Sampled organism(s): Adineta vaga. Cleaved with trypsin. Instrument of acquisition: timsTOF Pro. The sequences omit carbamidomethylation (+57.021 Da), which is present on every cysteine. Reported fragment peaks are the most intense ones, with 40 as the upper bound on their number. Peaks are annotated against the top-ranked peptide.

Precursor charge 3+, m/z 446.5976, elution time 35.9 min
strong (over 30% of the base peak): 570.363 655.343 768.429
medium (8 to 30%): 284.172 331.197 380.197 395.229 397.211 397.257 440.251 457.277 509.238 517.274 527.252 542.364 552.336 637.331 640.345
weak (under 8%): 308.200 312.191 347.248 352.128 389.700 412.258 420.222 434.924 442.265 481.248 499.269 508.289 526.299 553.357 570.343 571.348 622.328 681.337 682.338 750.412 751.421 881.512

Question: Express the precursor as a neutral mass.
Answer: The expression (m/z − 1.00728) × 3 evaluates to 1336.771 Da.

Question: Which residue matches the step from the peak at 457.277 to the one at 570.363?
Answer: The observed gap, 113.086, agrees with the residue mass of leucine or isoleucine (L/I), 113.084.

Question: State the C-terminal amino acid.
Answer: Lysine, K.

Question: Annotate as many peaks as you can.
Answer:
m/z 284.17: y2 +HK
m/z 397.26: y3 +L
m/z 526.30: y4 +E
m/z 655.34: y5 +E
m/z 768.43: y6 +L
m/z 881.51: y7 +I
m/z 457.28: b4
m/z 570.36: b5 +I
m/z 508.29: y4-H2O
m/z 637.33: y5-H2O
m/z 750.41: y6-H2O
m/z 312.19: b3-NH3
m/z 440.25: b4-NH3
m/z 542.36: a5
m/z 380.20: int. ELH
m/z 442.27: int. SLQI
m/z 509.24: int. EELH

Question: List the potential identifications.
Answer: KSLQILEELHK (prob. 99%)

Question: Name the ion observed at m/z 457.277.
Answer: The identity of the m/z 457.277 peak is b4: the first 4 residues (KSLQ), charge 1+.

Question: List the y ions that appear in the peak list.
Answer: y2, y3, y4, y5, y6 and y7.

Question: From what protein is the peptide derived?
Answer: Uncharacterized protein (EDS130_LOCUS5714, A0A815B0M2, Adineta ricciae), residues 239 to 249; the same sequence is also encoded elsewhere (other genes: 1).

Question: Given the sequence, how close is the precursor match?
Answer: From the calculated m/z, 446.5978, an error of -0.4 ppm follows.